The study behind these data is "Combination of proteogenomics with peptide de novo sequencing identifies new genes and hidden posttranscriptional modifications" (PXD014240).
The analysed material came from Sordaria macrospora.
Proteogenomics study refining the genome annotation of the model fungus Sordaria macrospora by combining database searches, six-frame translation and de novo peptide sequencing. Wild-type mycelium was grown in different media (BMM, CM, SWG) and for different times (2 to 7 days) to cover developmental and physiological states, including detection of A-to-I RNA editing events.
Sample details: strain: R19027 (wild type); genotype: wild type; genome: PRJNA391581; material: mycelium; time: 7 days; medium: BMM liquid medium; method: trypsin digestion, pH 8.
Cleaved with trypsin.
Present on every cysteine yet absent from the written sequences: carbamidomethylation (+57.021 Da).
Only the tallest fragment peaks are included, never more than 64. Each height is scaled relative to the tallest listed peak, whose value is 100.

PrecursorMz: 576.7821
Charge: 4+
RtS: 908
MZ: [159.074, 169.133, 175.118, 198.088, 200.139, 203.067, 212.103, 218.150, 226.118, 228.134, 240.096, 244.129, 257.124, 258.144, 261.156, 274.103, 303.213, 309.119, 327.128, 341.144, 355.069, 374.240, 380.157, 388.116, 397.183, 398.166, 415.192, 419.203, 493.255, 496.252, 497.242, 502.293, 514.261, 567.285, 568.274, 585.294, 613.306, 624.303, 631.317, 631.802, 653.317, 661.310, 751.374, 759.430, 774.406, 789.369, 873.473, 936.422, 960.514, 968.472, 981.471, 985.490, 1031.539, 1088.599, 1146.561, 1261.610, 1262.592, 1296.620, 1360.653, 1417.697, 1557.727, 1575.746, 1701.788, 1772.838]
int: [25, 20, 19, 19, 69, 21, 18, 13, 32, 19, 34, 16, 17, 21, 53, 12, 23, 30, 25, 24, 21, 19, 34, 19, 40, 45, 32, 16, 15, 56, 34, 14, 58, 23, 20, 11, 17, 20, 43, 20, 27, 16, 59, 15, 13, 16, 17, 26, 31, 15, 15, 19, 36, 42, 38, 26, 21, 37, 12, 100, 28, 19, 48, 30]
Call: QQSAVAGSGTGVDDASNKEQINK - firm
Formula: C92H154N30O39
Explained intensity: 66%
Backbone bonds with an ion: 16 of 22
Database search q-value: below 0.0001
Organism: Sordaria macrospora
Neutral mass: 2303.099 Da
Identified fragments: y2 261.16; y3 374.24; y4 502.29; y6 759.43; y7 873.47; y8 960.51; y9 1031.54; y10 1146.56; y11 1261.61; y11^2+ 631.32; y12 1360.65; y13 1417.70; y15 1575.75; b2 257.12; b4 415.19; b5 514.26; b6 585.29; y2-NH3 244.13; y14-NH3^2+ 751.37; y15-H2O 1557.73; y17-H2O 1701.79; y18-H2O 1772.84; b2-NH3 240.10; b3-NH3 327.13; b4-H2O 397.18; b4-NH3 398.17; b5-H2O 496.25; b5-NH3 497.24; b6-H2O 567.29; b6-NH3 568.27; b7-H2O 624.30; internal SA 159.07; internal IN-CO 200.14; internal IN 228.13; internal KE 258.14; internal DAS 274.10